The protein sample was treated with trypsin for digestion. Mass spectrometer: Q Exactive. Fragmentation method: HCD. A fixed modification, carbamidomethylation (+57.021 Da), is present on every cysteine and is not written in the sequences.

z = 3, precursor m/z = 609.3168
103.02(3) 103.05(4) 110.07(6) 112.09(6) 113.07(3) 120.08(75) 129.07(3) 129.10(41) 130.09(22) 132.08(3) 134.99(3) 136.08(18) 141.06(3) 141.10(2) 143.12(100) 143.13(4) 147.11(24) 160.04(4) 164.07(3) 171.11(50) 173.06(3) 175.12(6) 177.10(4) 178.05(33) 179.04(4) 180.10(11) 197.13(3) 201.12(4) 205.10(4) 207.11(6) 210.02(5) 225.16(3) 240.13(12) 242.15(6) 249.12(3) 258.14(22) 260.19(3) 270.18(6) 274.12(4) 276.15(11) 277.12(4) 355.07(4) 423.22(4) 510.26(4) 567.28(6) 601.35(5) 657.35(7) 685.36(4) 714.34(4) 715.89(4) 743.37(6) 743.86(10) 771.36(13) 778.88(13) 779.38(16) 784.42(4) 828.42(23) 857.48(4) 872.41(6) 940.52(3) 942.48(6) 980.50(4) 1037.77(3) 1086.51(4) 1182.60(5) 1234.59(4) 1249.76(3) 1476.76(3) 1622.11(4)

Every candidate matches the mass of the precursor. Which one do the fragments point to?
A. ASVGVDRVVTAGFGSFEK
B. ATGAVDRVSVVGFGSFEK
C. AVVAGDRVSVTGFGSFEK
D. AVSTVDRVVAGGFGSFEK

Which one? C, AVVAGDRVSVTGFGSFEK.

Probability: 99%
Assignments: a2+ = 143.12, imm(F) = 120.08, b2+ = 171.11, y1-H2O+ = 129.10, y1+ = 147.11, y16++ = 828.42, y1-NH3+ = 130.09, y2-H2O+ = 258.14, y15++ isotope = 779.38, y15++ = 778.88, y7+ = 771.36, y2+ = 276.15, y12++ = 657.35, y14++ = 743.37, b3+ = 270.18, imm(R-NH3) = 112.09, y5+ = 567.28, y8+ = 872.41, int GF = 205.10, int VT = 201.12, int FE = 277.12, int GF-CO = 177.10, y4+ = 510.26, y6+ = 714.34, y3+ = 423.22, int FE-CO = 249.12, int GD = 173.06, int AG = 129.07